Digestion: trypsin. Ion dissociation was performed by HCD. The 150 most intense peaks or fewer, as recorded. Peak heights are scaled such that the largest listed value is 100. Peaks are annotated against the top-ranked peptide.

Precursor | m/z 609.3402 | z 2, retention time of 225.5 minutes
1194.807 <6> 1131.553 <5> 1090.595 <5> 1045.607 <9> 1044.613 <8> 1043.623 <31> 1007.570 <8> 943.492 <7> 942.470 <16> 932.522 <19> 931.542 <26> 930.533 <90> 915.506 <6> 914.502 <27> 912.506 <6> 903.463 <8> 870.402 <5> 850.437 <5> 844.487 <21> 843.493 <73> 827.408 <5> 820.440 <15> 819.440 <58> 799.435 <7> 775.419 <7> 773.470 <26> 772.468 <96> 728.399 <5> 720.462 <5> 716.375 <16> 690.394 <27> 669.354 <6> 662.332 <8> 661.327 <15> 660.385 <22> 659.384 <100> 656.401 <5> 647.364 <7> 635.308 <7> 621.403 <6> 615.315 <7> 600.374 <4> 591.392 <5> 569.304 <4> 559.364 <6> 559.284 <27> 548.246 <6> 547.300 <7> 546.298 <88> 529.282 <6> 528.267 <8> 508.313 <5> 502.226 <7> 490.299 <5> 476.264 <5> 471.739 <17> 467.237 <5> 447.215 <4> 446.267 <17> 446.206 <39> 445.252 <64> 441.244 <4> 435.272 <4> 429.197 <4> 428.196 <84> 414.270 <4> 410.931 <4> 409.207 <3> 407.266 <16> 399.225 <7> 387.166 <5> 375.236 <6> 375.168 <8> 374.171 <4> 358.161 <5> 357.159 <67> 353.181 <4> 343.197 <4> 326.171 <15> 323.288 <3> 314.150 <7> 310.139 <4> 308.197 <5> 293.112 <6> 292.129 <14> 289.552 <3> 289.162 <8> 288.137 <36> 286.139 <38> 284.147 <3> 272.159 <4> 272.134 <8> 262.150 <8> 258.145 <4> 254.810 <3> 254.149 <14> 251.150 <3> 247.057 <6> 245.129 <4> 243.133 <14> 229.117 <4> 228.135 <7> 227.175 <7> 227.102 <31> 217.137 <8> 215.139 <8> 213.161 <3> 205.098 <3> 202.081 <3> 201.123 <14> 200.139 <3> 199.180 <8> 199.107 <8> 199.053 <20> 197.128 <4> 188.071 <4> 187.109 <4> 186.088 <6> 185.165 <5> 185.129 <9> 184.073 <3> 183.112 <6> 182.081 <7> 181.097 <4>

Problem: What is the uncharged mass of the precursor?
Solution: Subtract 1.00728 from the m/z and multiply the result by 2: 1216.666 Da.

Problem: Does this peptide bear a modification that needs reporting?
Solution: Yes. Mods: carbamylation on the N-terminus.

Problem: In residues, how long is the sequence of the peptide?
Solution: Length: 11 residues.

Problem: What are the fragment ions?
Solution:
int LS-H2O	183.112
int AL	185.129
int LT-H2O	197.128
int LL-CO	199.180
int LS	201.123
int LT	215.139
int LL	227.175
int LSA-H2O	254.149
int TGV	258.145
y_2-NH3	272.134
int LSA	272.159
b_2	288.137
y_2	289.162
b_3-H2O	357.159
b_3-H2O 13C	358.161
b_3	375.168
b_4-H2O	428.196
b_4-H2O 13C	429.197
y_4	445.252
b_4	446.206
y_5	546.298
y_5 13C	547.300
b_5	559.284
y_6	659.384
y_6 13C	660.385
y_7	772.468
y_7 13C	773.470
y_8	843.493
y_9	930.533
y_9 13C	931.542
y_10	1043.623

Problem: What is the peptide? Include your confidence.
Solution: [Carbamyl]-MLSALLTGVNR, secure

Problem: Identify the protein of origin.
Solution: CCAAT/enhancer-binding protein zeta (CEBPZ, Q03701), residues 482 to 492.

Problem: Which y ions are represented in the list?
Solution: y2, y4, y5, y6, y7, y8, y9 and y10.

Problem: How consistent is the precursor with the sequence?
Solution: Compared with the calculated m/z (609.3372), the error amounts to +5.0 ppm.